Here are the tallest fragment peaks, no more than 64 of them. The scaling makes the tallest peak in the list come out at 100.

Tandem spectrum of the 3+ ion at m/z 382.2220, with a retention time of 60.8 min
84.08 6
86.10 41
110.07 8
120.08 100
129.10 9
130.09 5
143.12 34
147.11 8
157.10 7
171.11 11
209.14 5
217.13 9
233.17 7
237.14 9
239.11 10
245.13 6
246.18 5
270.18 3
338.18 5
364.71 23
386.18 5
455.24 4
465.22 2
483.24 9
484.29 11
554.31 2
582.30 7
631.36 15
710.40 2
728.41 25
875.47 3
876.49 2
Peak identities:
120.08 → imm. F
86.10 → imm. L/I
143.12 → internal-GI-28
728.41 → y6
364.71 → y6^2
631.36 → y5
171.11 → internal-GI
484.29 → y4
239.11 → internal-TH
483.24 → internal-PFTH
129.10 → a2
217.13 → internal-FP-28
237.14 → internal-HV
147.11 → y1
110.07 → imm. H
157.10 → b2
582.30 → internal-PFTHV
84.08 → imm. K-17
245.13 → internal-FP
386.18 → internal-FTH
209.14 → internal-HV-28
246.18 → y2
130.09 → y1-17
338.18 → internal-THV
875.47 → y7
270.18 → b3
710.40 → y6-18
Best hit: VGIFPFTHVK
Confidence: secure, 99%
Alternatives: none
Modified residues: none
Chemical formula: C57H85N13O12
Calculated mass: 1143.6441 Da
Explained intensity: 96%
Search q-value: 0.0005
Organism: Dreissena polymorpha
Residues the ladder does not order: V1-G2, T7-H8

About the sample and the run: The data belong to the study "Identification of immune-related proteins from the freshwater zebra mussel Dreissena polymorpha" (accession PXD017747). The sample comes from Dreissena polymorpha. The protein sample was treated with trypsin for digestion. Note that the instrument was Q Exactive HF.